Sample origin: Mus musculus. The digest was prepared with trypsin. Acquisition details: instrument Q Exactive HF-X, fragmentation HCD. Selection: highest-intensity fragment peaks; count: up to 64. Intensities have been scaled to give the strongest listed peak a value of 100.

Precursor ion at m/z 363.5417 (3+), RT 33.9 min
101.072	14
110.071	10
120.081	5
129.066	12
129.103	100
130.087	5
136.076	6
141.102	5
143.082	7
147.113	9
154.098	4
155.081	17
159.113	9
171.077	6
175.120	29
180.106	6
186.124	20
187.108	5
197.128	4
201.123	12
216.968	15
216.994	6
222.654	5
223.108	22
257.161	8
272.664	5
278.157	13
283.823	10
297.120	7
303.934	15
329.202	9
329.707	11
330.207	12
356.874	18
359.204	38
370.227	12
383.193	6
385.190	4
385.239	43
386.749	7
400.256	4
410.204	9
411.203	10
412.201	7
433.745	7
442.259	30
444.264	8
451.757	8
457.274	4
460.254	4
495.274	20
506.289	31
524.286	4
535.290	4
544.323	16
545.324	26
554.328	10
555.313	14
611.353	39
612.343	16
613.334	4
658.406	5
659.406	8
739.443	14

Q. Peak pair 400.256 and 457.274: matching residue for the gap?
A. Observed difference: 57.018. Matching residue: glycine (G). Residue mass: 57.021.

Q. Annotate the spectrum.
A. y1-18 at 129.103 | y7 at 611.353 | y10^2+ at 495.274 | y8 at 739.443 | y8^2+ at 370.227 | y6 at 554.328 | y1 at 147.113 | a2 at 159.113 | y9^2+ at 451.757 | imm(Y) at 136.076 | y1-17 at 130.087 | b2 at 187.108 | b5 at 535.290 | y5 at 457.274 | y4 at 400.256 | b8-17^2+ at 385.190 | b4-18 at 460.254

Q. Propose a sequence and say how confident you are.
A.
1. VSYKGPGPGVK (near certain)